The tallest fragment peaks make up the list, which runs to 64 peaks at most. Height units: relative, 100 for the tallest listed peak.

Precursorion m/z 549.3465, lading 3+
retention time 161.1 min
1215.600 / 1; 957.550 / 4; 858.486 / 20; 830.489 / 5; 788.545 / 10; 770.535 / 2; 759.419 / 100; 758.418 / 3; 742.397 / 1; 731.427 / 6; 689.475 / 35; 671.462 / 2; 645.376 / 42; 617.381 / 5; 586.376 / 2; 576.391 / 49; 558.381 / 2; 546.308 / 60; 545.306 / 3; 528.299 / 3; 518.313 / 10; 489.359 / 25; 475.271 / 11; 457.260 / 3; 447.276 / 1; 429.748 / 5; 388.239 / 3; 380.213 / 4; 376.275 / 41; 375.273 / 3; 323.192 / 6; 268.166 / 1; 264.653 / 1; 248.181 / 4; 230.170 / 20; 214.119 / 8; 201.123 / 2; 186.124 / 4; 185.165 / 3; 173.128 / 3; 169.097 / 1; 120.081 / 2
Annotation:
759.419 → b6
546.308 → b4
576.391 → y3
645.376 → b5
376.275 → y1
689.475 → y4
489.359 → y2
230.170 → tag ion
858.486 → b7
475.271 → b3
788.545 → y5
518.313 → a4
214.119 → internal VN
731.427 → a6
830.489 → a7
617.381 → a5
957.550 → b8
186.124 → internal VN-28
528.299 → b4-18
388.239 → b2
457.260 → b3-18
173.128 → internal LS-28
558.381 → y3-18
671.462 → y4-18
201.123 → internal LS
770.535 → y5-18
447.276 → a3
742.397 → b6-17
Best match: (+229.16)-GTSAVNVVLSLK(+229.16) - 99%
Elemental formula: C68[13C]8H134N16[15N]2O21 | Mass error: -0.2 ppm | Taxon: Homo sapiens | Order taken from the database: G1-T2

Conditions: Sample species: Homo sapiens. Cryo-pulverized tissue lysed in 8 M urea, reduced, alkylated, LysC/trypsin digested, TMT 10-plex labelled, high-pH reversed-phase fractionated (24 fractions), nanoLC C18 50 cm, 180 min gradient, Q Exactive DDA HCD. The sample: material: lung tissue; clinical group: never-smoker lung adenocarcinoma without EGFR or ALK alteration; extract: tryptic peptides, high-pH reversed-phase fraction, global proteome; fraction: 23. Proteins were subjected to digestion with trypsin. The spectra come from Q Exactive, and fragmentation was by HCD.